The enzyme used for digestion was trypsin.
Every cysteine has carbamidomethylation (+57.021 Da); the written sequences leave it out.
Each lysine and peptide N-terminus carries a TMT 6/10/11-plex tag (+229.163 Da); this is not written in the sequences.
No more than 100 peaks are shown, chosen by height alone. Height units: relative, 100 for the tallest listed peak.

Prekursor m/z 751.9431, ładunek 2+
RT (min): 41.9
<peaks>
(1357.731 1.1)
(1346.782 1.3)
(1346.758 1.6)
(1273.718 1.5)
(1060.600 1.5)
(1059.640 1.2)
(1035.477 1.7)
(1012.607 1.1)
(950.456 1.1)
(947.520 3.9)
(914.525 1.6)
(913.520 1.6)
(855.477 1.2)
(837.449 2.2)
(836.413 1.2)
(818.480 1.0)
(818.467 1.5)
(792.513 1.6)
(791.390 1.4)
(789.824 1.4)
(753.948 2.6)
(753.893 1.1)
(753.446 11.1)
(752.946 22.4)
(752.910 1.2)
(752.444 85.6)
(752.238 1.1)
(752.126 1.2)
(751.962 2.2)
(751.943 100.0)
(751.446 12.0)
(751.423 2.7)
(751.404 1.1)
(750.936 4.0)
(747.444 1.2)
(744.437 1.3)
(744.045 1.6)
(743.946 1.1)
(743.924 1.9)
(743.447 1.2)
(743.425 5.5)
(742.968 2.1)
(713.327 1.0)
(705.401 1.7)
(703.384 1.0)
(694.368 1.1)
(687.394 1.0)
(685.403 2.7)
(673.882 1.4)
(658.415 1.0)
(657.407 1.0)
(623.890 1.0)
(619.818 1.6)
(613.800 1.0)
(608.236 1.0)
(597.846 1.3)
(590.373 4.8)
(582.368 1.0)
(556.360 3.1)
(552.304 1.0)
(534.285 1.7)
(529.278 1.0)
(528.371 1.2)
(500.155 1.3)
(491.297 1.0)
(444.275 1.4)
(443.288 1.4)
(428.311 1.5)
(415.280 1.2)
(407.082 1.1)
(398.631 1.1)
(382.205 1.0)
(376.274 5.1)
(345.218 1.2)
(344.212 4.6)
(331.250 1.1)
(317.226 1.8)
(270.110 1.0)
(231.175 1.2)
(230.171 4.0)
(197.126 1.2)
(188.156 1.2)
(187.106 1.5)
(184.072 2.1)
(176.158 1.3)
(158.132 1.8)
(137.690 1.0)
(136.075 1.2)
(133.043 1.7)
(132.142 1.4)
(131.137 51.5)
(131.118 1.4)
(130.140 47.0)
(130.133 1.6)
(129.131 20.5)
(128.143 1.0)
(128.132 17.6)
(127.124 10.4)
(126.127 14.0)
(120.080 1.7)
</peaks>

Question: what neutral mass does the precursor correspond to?
Evaluating 2 × (m/z − 1.00728) gives 1501.872 Da.

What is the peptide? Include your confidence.
NVLELDVDK
Confidence in the match: very strong
Alternative assignments: none

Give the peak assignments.
126.13: reporter ion
127.12: reporter ion
128.13: reporter ion
129.13: reporter ion
130.13: reporter ion
130.14: reporter ion
131.14: reporter ion
132.14: reporter ion iso1
230.17: intact tag
231.18: intact tag iso1
344.21: b1
345.22: b1 iso1
376.27: y1
415.28: a2
443.29: b2
491.30: y2
528.37: a3
556.36: b3
590.37: y3
657.41: a4
685.40: b4
687.39: y4-H2O
705.40: y4
743.43: parent-NH3²⁺
743.92: parent-NH3²⁺ iso1
751.94: parent²⁺
818.48: y5
913.52: b6
914.53: b6 iso1
947.52: y6
1012.61: b7
1060.60: y7